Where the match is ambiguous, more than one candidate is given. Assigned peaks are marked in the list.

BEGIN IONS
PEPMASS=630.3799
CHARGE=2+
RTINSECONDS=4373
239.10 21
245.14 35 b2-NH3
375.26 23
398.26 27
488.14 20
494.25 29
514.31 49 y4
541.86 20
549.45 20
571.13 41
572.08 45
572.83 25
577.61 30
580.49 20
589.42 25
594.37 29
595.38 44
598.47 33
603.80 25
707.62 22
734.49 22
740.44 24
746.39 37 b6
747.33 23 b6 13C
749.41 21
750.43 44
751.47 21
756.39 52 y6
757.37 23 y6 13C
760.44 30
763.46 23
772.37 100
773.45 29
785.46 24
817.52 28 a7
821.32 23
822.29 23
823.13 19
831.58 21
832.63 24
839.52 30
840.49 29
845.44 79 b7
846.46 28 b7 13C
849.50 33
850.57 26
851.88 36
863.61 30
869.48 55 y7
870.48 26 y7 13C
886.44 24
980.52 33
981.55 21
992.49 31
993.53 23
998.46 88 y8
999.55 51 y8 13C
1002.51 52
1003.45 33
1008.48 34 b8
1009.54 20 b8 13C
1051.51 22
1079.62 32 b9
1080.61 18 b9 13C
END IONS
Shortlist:
* VR(+6.02)ELELVYAR(+6.02), 99%
PTMs: a heavy SILAC label on R2 and a heavy SILAC label on R10
Chemical formula: C44[13C]12H94N16O16
Theoretical neutral mass: 1258.7436 Da
Precursor mass error: +1.3 ppm
Share of listed intensity explained: 33%
Cleavages seen: 7 of 9
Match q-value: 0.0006
From protein: Major vault protein (MVP, Q14764)
Position in protein: 765-774
Protein's organism: Homo sapiens
Precursor neutral mass: 1258.745 Da
Stretches of unproven order: V1-R2, E5-L6

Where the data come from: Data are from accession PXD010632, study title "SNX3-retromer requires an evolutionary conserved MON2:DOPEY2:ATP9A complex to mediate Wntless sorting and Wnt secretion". Sample origin: Homo sapiens. SILAC-labelled (light/medium/heavy) RPE-1 cells lysed in NP40 buffer; GFP nanotrap immunoisolation; pooled beads eluted in LDS buffer; SDS-PAGE separation; LC-MS/MS on LTQ Orbitrap Velos. The sample: strain: RPE-1; material: cell lysate; extract: GFP nanotrap immunoprecipitation; silac channels: GFP (light), GFP-SNX3 (medium), GFP-SNX12 (heavy). Enzyme: trypsin. Precursors were fragmented using CID; instrument: LTQ Orbitrap Velos. Fragment masses are of low resolution, good to about 0.5 m/z.